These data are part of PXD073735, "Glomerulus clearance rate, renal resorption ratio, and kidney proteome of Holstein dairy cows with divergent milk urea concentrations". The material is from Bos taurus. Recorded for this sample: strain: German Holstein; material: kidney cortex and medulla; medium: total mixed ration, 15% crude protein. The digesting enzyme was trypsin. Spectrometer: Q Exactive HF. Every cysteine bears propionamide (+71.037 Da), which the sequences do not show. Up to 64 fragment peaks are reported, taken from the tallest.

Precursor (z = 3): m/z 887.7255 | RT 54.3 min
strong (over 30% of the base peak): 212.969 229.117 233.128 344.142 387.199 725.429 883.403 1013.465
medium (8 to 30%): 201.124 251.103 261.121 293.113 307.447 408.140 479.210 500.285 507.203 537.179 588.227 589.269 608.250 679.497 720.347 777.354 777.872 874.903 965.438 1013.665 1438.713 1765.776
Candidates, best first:
1. VEDYEPYPDDGTGYGDYPKLPDR, high, 90%
Calculated mass: 2660.1555 Da
Precursor mass error: -0.3 ppm
Explained intensity: 76%
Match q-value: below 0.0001
Species: Bos taurus
Order taken from the database: V1-E2, P6-Y7, P8-D9, G11-Y17, P18-K19, P21-R23
Fragment annotation: 201.124 a2, 229.117 b2, 233.128 PY-CO internal, 261.121 PY internal, 293.113 YE internal, 344.142 b3, 387.199 y3, 408.140 EDY internal, 479.210 a4, 500.285 y4, 507.203 b4, 537.179 EDYE internal, 588.227 PYPDD internal, 725.429 y6, 777.354 y14²⁺, 874.903 y16-NH3²⁺, 883.403 y16²⁺, 1013.465 y18²⁺, 1438.713 y13, 1765.776 y16